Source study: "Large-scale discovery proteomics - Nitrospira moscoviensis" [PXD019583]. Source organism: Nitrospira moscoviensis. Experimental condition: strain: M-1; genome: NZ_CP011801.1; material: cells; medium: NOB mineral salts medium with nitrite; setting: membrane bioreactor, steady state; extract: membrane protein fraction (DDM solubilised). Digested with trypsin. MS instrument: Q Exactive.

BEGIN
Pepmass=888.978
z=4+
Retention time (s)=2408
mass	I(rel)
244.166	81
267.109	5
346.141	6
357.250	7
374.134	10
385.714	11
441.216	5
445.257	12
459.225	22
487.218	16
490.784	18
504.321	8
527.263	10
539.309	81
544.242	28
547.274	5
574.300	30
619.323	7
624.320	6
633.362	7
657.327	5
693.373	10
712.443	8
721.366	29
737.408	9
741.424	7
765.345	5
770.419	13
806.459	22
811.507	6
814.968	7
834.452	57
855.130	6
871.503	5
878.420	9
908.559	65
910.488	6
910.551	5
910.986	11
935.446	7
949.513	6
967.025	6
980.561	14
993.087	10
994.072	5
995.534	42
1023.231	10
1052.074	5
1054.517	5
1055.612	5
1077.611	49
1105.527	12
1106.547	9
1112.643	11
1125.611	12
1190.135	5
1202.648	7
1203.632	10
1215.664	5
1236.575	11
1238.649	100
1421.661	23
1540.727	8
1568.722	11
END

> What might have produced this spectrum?
* (pyro)-QDFIGLYREMQGFPVTIRLLDPPLHEFLPK [99%]

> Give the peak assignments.
y2 (244.17), y3 (357.25), y4 (504.32), y5 (633.36), y6 (770.42), y6++ (385.71), y8 (980.56), y8++ (490.78), y9 (1077.61), y9++ (539.31), y17++ (993.09), b3 (374.13), b4 (487.22), b5 (544.24), b6 (657.33), b9 (1105.53), b10 (1236.58), b12 (1421.66), b13 (1568.72), b21++ (1238.65), y21-H2O++ (1215.66), a3 (346.14), a4 (459.23), a13 (1540.73), int. HE (267.11), int. PPLH (445.26), int. LHEF (527.26), int. PPLHE (574.30), int. PLHEF (624.32), int. PPLHEF (721.37)

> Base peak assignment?
m/z 1238.649 is labelled b21++, which refers to the first 21 residues (QDFIGLYREMQGFPVTIRLLD), charge 2+.

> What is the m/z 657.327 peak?
The ion b6 accounts for m/z 657.327: the first 6 residues (QDFIGL), charge 1+.